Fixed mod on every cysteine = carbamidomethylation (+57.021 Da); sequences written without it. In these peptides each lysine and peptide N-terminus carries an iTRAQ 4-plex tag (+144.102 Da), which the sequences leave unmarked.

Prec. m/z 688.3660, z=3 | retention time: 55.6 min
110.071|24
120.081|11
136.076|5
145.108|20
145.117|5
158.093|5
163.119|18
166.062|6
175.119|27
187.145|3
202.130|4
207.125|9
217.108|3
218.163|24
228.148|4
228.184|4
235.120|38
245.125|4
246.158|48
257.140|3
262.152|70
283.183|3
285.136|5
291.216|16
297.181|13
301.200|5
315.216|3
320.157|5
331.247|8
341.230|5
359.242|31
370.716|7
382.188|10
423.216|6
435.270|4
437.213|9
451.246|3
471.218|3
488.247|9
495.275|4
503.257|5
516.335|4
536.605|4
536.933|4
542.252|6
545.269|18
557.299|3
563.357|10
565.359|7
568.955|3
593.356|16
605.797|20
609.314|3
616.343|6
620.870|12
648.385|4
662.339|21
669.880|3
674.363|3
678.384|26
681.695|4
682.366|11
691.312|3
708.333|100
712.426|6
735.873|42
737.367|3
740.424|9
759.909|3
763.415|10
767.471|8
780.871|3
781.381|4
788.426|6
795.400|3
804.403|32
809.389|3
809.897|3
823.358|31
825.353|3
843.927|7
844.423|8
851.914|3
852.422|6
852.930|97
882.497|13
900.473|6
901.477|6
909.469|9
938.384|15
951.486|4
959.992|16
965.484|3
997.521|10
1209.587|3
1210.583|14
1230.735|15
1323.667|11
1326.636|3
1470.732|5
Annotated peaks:
H immonium	110.071
F immonium	120.081
Y immonium	136.076
whole tag	145.108
y(1)-NH3+	158.093
y(1)+	175.119
int. PH-CO	207.125
a(1)+	218.163
int. PH	235.120
y(2)-NH3+	245.125
b(1)+	246.158
int. HF-CO	257.140
y(2)+	262.152
int. HF	285.136
b(4)++	297.181
a(2)+	331.247
b(2)-H2O+	341.230
b(2)+	359.242
b(5)++	370.716
int. PHF	382.188
y(4)-NH3+	471.218
y(4)+	488.247
int. LPHF	495.275
int. KDD	503.257
y(12)+++	536.605
y(12)+++ iso1	536.933
y(5)+	545.269
b(7)++	563.357
a(4)+	565.359
y(13)+++	568.955
b(4)+	593.356
y(9)++	605.797
int. IKDD	616.343
b(8)++	620.870
int. FIKD	648.385
y(10)++	662.339
b(9)++	678.384
precursor-H2O+++	682.366
y(6)-NH3+	691.312
y(6)+	708.333
a(5)+	712.426
y(11)++	735.873
b(5)+	740.424
b(10)++	759.909
int. PHFIK	767.471
b(11)++	788.426
y(12)-H2O++	795.400
y(12)++	804.403
y(7)+	823.358
y(13)-H2O++	843.927
y(13)-NH3++	844.423
y(13)++	852.930
int. PHFIKD	882.497
y(14)-H2O++	900.473
b(13)++	901.477
y(14)++	909.469
y(8)+	938.384
y(9)+	1210.583
y(10)+	1323.667
y(11)+	1470.732
Peptide candidates:
#1 TLPHFIKDDYGPESR, near certain, 99%
Modifications: only the fixed ones | Molecular formula: C88[13C]6H143N23[15N]2O27 | Mass error: +1.7 ppm | Matched intensity: 82% | From protein: DNA-directed RNA polymerase II subunit RPB1 (POLR2A, P24928) | Species: Homo sapiens | Precursor neutral mass: 2062.076 Da

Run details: The origin of the sample is Homo sapiens. Conditions of this sample: strain: HCT116; material: cells; health: colorectal cancer; itraq mix: metastatic clone (116, 117) vs non-metastatic parent clone (114, 115). Proteolysis was carried out with trypsin. The mass spectrometer was LTQ Orbitrap Velos.